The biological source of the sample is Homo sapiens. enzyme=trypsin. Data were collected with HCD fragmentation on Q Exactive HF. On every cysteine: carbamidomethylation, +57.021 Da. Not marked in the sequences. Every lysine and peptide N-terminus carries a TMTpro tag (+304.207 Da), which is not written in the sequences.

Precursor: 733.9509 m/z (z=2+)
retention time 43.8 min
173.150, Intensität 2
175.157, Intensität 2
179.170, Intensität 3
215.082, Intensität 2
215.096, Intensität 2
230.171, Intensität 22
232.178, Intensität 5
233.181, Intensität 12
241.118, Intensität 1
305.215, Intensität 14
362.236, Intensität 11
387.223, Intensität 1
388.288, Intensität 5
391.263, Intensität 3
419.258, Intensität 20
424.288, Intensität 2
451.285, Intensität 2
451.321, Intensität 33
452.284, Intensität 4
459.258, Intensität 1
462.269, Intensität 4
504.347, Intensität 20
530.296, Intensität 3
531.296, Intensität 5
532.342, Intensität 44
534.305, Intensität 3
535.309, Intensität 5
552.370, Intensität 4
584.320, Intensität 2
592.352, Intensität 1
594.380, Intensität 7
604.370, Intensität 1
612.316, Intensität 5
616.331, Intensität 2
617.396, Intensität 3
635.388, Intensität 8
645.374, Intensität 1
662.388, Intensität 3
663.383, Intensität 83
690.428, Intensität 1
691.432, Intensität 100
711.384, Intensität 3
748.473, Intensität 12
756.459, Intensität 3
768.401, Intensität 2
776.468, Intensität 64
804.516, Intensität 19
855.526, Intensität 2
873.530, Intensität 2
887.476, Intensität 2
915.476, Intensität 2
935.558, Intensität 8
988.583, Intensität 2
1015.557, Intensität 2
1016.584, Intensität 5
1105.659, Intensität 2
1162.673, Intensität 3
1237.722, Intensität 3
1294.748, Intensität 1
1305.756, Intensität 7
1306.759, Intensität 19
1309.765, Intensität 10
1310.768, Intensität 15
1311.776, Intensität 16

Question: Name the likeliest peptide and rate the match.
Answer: GGIMLPE(me)K
Confidence: fairly high
Competing matches: none

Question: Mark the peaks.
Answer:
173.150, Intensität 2 ?
175.157, Intensität 2 ?
179.170, Intensität 3 ?
215.082, Intensität 2 ?
215.096, Intensität 2 ?
230.171, Intensität 22 ?
232.178, Intensität 5 ?
233.181, Intensität 12 ?
241.118, Intensität 1 internal-PE(me)
305.215, Intensität 14 cleaved tag
362.236, Intensität 11 b_1
387.223, Intensität 1 ?
388.288, Intensität 5 ?
391.263, Intensität 3 a_2
419.258, Intensität 20 b_2
424.288, Intensität 2 ?
451.285, Intensität 2 ?
451.321, Intensität 33 y_1
452.284, Intensität 4 ?
459.258, Intensität 1 ?
462.269, Intensität 4 ?
504.347, Intensität 20 a_3
530.296, Intensität 3 ?
531.296, Intensität 5 ?
532.342, Intensität 44 b_3
534.305, Intensität 3 ?
535.309, Intensität 5 ?
552.370, Intensität 4 ?
584.320, Intensität 2 ?
592.352, Intensität 1 ?
594.380, Intensität 7 y_2
604.370, Intensität 1 ?
612.316, Intensität 5 ?
616.331, Intensität 2 ?
617.396, Intensität 3 ?
635.388, Intensität 8 a_4
645.374, Intensität 1 b_4-H2O
662.388, Intensität 3 ?
663.383, Intensität 83 b_4
690.428, Intensität 1 ?
691.432, Intensität 100 y_3
711.384, Intensität 3 ?
748.473, Intensität 12 a_5
756.459, Intensität 3 ?
768.401, Intensität 2 ?
776.468, Intensität 64 b_5
804.516, Intensität 19 y_4
855.526, Intensität 2 ?
873.530, Intensität 2 ?
887.476, Intensität 2 ?
915.476, Intensität 2 ?
935.558, Intensität 8 y_5
988.583, Intensität 2 a_7
1015.557, Intensität 2 ?
1016.584, Intensität 5 b_7
1105.659, Intensität 2 y_7
1162.673, Intensität 3 ?
1237.722, Intensität 3 ?
1294.748, Intensität 1 ?
1305.756, Intensität 7 ?
1306.759, Intensität 19 ?
1309.765, Intensität 10 ?
1310.768, Intensität 15 ?
1311.776, Intensität 16 ?

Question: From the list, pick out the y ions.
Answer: y1, y2, y3, y4, y5 and y7.